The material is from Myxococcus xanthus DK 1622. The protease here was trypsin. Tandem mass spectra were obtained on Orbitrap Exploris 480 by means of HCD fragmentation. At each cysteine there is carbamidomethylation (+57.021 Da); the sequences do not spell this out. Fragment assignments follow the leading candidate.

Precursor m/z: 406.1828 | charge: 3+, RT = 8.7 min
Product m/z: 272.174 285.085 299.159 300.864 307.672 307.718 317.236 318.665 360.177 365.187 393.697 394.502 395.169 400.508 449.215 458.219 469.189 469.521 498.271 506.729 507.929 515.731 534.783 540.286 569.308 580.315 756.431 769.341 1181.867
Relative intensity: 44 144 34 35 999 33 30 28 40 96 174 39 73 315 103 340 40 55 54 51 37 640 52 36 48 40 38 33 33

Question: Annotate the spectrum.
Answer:
307.672  y5 2+
515.731  y9 2+
458.219  y8 2+
400.508  prec-NH3 3+
393.697  y7 2+
449.215  y8-H2O 2+
365.187  y6 2+
506.729  y9-H2O 2+
540.286  y4-NH3
299.159  y5-NH3 2+

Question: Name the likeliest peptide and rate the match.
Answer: WDEGN[+0.9840]GPERR
Probability: 99%

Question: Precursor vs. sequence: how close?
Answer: Against the calculated m/z of 406.1829, the error is -0.2 ppm.